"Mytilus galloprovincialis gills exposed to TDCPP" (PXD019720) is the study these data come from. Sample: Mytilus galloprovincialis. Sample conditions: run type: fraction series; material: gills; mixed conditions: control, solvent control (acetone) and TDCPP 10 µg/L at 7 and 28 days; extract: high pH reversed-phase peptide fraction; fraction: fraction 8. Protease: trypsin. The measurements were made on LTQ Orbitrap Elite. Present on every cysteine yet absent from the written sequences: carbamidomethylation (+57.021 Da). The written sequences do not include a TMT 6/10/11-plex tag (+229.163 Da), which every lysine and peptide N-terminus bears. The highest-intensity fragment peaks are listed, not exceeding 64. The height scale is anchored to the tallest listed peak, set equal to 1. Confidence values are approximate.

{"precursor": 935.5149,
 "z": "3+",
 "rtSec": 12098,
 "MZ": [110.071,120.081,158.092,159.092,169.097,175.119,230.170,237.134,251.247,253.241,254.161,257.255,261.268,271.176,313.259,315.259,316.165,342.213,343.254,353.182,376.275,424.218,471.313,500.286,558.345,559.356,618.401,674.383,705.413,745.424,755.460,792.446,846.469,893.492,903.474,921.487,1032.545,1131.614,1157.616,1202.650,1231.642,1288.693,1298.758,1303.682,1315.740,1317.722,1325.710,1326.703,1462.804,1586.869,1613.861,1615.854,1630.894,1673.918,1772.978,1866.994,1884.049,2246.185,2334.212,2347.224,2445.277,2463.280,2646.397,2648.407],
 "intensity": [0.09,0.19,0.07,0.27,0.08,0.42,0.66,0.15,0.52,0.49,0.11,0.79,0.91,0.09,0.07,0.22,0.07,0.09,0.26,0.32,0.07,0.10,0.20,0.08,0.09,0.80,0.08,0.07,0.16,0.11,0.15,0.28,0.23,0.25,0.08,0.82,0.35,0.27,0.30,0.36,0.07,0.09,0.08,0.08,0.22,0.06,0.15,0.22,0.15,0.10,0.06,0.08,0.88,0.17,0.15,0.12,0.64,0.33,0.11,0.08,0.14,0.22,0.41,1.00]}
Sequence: LQSFSEPRPAFLAVWTADTVALR - 99%
Mods: only the fixed ones; Elemental formula: C127[13C]4H203N32[15N]O35; Share of listed intensity explained: 62%; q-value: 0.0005; Neutral mass: 2803.523 Da; Order not shown by the fragments: P7-R8, P9-A10, V20-L22
Assignments:
| m/z | ion |
|---|---|
| 1630.894 | y(15) |
| 921.487 | b(6) |
| 559.356 | y(5) |
| 230.170 | intact tag |
| 1884.049 | y(17) |
| 175.119 | y(1) |
| 1202.650 | y(11) |
| 1032.545 | y(9) |
| 2246.185 | b(18) |
| 1157.616 | b(8)-NH3 |
| 792.446 | b(5) |
| 159.092 | imm. W |
| 1131.614 | y(10) |
| 343.254 | b(1) |
| 893.492 | a(6) |
| 846.469 | y(8) |
| 315.259 | a(1) |
| 1315.740 | y(12) |
| 1326.703 | b(10)-NH3 M+1 |
| 471.313 | b(2) |
| 120.081 | imm. F |
| 1673.918 | b(13) |
| 705.413 | b(4) |
| 1325.710 | b(10)-NH3 |
| 1772.978 | b(14) |
| 1462.804 | y(13) |
| 254.161 | int(PR) |
| 2334.212 | y(21) |
| 745.424 | y(7) |
| 342.213 | y(3)-NH3 |
| 558.345 | b(3) |
| 271.176 | y(2)-NH3 |
| 2347.224 | b(19) |
| 903.474 | b(6)-H2O |
| 500.286 | int(PAFLA) |
| 169.097 | int(PA) |
| 1231.642 | y(22)^2+ |
| 158.092 | y(1)-NH3 |
| 316.165 | int(PAF) |
| 674.383 | y(6) |
| 1613.861 | y(15)-NH3 |